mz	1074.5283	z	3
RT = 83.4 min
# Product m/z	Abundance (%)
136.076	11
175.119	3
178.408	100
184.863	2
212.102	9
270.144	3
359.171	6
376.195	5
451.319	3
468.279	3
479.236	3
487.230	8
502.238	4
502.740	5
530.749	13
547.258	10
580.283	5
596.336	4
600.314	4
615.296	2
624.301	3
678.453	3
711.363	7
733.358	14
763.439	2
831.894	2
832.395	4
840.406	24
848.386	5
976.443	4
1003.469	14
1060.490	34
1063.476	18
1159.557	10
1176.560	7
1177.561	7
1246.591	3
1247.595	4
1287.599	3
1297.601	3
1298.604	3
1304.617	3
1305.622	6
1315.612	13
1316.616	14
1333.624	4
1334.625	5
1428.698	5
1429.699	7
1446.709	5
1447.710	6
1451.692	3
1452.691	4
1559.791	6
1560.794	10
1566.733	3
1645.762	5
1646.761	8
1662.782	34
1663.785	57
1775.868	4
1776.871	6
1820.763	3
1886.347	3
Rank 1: (tmtpro)-YQDEYGVSSIIPNFQISQDSVGNSNR (confident, 99%)
Modified residues: a TMTpro tag on the N-terminus; Molecular formula: C133[13C]7H214N36[15N]2O49; Calculated mass: 3220.5597 Da; Matched intensity: 71%; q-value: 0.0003; Protein match: E3 ubiquitin-protein ligase RNF138 (RNF138, Q8WVD3); Protein positions: 108-133; Taxon: Homo sapiens; Neutral mass: 3220.563 Da; Order taken from the database: P12-N13, S20-V21, G22-N23, S24-N25
Peak labels:
y15 isotope 1663.785
b6 1060.490
y15 1662.782
b4 840.406
y10 1063.476
b9-H2O isotope 1316.616
b5 1003.469
y7 733.358
b9-H2O 1315.612
immonium Y 136.076
b7 1159.557
y5 547.258
int PN 212.102
int PNFQ 487.230
y15-NH3 isotope 1646.761
y11 isotope 1177.561
y11 1176.560
b3 711.363
b10-H2O isotope 1429.699
b10 isotope 1447.710
a9 1305.622
y3-NH3 359.171
y16 isotope 1776.871
b11 1559.791
y15-NH3 1645.762
b9 isotope 1334.625
b10-H2O 1428.698
y8 848.386
y3 376.195
b10 1446.709
b9 1333.624
b2 596.336
int PNFQI 600.314
y15 2+ isotope 832.395
y16 1775.868
y13 isotope 1452.691
y23-NH3 2+ 1247.595
y9 976.443
y12 1304.617
b8 1246.591
b1 468.279
y13 1451.692
y12-NH3 1287.599
y1 175.119
y15 2+ 831.894

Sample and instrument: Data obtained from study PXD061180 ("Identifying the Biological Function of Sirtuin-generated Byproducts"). Derived from Homo sapiens. Proteins were proteolysed with trypsin. Instrument and fragmentation method: Orbitrap Fusion Lumos, HCD.